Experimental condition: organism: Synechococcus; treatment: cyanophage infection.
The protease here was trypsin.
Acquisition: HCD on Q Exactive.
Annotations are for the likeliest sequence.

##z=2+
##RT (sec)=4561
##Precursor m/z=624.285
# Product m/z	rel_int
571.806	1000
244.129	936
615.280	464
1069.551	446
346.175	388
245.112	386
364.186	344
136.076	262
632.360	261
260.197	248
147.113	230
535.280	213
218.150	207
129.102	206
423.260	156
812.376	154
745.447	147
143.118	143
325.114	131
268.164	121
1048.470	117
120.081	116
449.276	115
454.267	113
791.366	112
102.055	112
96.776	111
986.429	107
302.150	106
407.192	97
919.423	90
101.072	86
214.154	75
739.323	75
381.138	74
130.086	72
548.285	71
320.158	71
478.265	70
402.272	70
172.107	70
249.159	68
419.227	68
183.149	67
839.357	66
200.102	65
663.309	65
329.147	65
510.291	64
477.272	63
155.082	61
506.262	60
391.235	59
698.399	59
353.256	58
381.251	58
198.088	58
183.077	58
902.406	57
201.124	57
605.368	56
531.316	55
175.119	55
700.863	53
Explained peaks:
parent-H2O++ 615.280
y2 245.112
y8 1048.470
imm(F) 120.081
y6 791.366
imm(E) 102.055
b8-NH3 986.429
y7 919.423
a1 101.072
y4 548.285
a2 172.107
b7-NH3 839.357
b2 200.102
y5 663.309
b3 329.147
b2-NH3 183.077
y7-NH3 902.406
First choice: QAEQQDRFPE
Confidence: 99%
Next best: nothing close
Modified residues: none; Matched intensity: 22%; Bond coverage: 6 of 9; Precursor neutral mass: 1246.555 Da; Order not fixed by the main ion series: Q1-A2, R7-F8, P9-E10